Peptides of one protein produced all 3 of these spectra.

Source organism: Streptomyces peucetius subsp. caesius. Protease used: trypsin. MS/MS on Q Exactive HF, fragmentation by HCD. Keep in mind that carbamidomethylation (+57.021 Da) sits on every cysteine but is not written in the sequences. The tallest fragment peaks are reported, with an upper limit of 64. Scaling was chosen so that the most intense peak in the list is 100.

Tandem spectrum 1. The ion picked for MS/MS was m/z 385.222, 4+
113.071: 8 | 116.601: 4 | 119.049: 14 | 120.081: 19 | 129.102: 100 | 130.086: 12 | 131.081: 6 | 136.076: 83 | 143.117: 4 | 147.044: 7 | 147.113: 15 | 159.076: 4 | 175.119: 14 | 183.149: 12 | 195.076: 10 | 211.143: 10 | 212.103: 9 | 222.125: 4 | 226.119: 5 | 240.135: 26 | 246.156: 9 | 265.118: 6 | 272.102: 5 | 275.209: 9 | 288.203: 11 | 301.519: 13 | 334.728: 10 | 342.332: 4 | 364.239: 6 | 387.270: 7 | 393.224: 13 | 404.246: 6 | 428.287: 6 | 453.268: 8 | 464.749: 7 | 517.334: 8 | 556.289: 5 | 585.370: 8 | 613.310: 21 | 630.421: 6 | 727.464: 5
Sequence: YEKFDKPLIEKK, probability 0.99
Peak assignments: 120.08 [Imm-F], 129.10 [y1-H2O], 130.09 [y1-NH3], 136.08 [Imm-Y], 147.11 [y1], 265.12 [a2], 275.21 [y2], 364.24 [y6²⁺], 404.25 [y3], 428.29 [y7²⁺], 453.27 [internal-PLIE], 517.33 [y4], 630.42 [y5], 727.46 [y6]

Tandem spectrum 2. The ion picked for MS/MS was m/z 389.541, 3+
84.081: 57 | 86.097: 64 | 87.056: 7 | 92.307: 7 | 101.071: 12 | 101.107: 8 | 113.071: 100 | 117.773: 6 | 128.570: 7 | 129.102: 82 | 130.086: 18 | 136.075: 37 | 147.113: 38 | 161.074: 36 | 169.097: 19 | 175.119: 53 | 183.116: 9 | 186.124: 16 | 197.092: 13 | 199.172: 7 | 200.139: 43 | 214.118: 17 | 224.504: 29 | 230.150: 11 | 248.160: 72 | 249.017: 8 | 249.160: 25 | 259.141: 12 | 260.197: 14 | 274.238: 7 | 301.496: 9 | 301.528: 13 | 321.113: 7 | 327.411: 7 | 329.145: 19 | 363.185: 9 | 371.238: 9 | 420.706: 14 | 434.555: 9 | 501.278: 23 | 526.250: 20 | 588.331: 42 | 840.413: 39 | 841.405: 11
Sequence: VNIGKEYDTK, probability 0.99
Peak assignments: 84.08 [Imm-K-NH3], 86.10 [Imm-L/I], 87.06 [Imm-N], 101.11 [Imm-K], 129.10 [y1-H2O], 130.09 [y1-NH3], 136.08 [Imm-Y], 147.11 [y1], 186.12 [a2], 197.09 [b2-NH3], 214.12 [b2], 230.15 [y2-H2O], 248.16 [y2], 363.19 [y3], 420.71 [y7²⁺], 526.25 [y4], 840.41 [y7]

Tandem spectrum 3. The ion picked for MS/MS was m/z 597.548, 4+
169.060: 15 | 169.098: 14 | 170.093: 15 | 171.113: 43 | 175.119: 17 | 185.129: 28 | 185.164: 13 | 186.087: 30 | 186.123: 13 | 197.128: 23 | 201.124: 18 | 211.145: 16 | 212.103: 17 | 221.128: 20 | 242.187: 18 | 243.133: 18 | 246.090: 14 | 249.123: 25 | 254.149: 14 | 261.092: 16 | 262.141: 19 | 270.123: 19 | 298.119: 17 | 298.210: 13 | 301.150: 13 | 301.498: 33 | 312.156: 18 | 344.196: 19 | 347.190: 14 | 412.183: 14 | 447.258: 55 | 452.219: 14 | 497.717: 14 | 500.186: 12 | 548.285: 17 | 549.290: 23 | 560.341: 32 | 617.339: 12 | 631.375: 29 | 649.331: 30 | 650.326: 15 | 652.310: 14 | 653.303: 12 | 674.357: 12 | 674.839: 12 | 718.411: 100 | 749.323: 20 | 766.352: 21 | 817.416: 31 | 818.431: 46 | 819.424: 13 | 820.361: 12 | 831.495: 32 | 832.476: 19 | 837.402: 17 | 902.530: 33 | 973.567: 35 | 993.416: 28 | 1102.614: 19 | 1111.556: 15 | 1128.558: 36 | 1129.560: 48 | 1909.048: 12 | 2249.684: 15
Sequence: EWKPENANANMEAAISALGKDK, probability 0.99
Peak assignments: 262.14 [y2], 298.12 [b2-H2O], 301.15 [internal-GKD], 412.18 [internal-PENA], 447.26 [y4], 560.34 [y5], 617.34 [y12²⁺], 631.38 [y6], 652.31 [b5-H2O], 653.30 [b5-NH3], 674.36 [y13²⁺], 718.41 [y7], 766.35 [b6-H2O], 831.50 [y8], 837.40 [b7-H2O], 902.53 [y9], 973.57 [y10], 1102.61 [y11], 1129.56 [y21²⁺]

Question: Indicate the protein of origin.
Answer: Substrate-binding domain-containing protein (OGH68_29060, A0ABY6IDM4).

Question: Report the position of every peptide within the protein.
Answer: YEKFDKPLIEKK (59-70), VNIGKEYDTK (202-211), EWKPENANANMEAAISALGKDK (212-233).

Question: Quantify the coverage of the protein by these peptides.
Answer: 12% of the protein: 44 of 370 residues.